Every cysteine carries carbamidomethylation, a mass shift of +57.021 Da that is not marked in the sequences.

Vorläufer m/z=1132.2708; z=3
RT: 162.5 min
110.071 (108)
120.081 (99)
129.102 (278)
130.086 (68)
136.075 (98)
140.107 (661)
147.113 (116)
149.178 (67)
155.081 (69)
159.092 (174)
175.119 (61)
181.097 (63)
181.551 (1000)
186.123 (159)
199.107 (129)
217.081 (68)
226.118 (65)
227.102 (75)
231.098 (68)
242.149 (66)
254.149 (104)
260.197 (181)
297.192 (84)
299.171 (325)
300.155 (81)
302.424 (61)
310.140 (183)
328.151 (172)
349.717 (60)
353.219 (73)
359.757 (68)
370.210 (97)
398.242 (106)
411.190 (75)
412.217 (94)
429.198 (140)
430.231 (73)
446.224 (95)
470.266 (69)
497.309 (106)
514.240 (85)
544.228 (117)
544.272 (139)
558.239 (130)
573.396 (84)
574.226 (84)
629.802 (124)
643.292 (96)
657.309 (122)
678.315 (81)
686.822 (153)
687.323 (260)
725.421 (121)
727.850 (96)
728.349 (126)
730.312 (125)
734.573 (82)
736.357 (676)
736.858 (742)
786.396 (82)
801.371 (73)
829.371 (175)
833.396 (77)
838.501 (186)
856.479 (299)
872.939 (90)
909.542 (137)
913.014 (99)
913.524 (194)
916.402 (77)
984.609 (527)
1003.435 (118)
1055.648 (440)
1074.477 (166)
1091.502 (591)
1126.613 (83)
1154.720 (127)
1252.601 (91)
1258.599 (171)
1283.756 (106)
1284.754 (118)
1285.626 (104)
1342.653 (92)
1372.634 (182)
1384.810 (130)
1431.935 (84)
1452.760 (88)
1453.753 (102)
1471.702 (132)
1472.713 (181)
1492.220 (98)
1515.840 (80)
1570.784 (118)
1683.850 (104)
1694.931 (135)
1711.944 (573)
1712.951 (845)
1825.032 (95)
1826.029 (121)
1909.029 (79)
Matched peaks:
147.11 y1 +K
260.20 y2 +L
573.40 y5 +VTL
984.61 y9
1055.65 y10 +A
1154.72 y11 +V
1283.76 y12 +E
1384.81 y13 +T
1711.94 y16 +PTE
856.48 y16++
1825.03 y17 +L
913.01 y17++
730.31 b6
829.37 b7 +V
916.40 b8 +S
1003.44 b9 +S
1074.48 b10 +A
1258.60 b11 +K[Propionyl]
629.80 b11++
1372.63 b12 +N
686.82 b12++
1471.70 b13 +V
736.36 b13++
1570.78 b14 +V
1683.85 b15 +L
129.10 y1-H2O
130.09 y1-NH3
1694.93 y16-NH3
678.32 b12-NH3++
727.85 b13-NH3++
297.19 int PAK
300.16 int EVA
310.14 int PTE-H2O
328.15 int PTE
370.21 int AK[Propionyl]N
398.24 int K[Propionyl]NV
412.22 int PAKD
429.20 int PTET
430.23 int SSAK[Propionyl]
497.31 int K[Propionyl]NVV
558.24 int PTETE
657.31 int PTETEV
159.09 Imm-W
728.35 b13-NH3++ iso1
736.86 b13++ iso1
1284.75 y12 iso1
1472.71 b13 iso1
1712.95 y16 iso1
1826.03 y17 iso1
Suggested sequence: PWTETDVSSAK[Propionyl]NVVLPTETEVAPAKDVTLLK
Match confidence: 40%
Runners-up: WPTETDVSSAK[Propionyl]NVVLPTETEVAPAKDVTLLK (prob. 25%)
The peaks leave doubt about the order of one residue pair.

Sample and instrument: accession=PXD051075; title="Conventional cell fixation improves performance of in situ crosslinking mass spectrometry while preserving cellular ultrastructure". The study's record names Escherichia coli and Homo sapiens. The study tests whether pre-fixing cells with 4% formaldehyde, optionally followed by Triton X-100 permeabilization, preserves cell structure and improves in situ protein labeling and crosslinking for crosslinking mass spectrometry. These runs are monovalent NHS-ester labeling experiments in A549 lung carcinoma cells, comparing live cells with formaldehyde-fixed and fixed plus permeabilized cells, to measure the percent of the proteome labeled. Recorded for this sample: strain: A549; material: cells; treatment: no fixation; dose: 1 mM labeling reagent; time: 30 min labeling; medium: Ham's F-12K with 10% FBS. Cleavage enzyme: trypsin. The measurements used Orbitrap Eclipse as the mass spectrometer and HCD for fragmentation.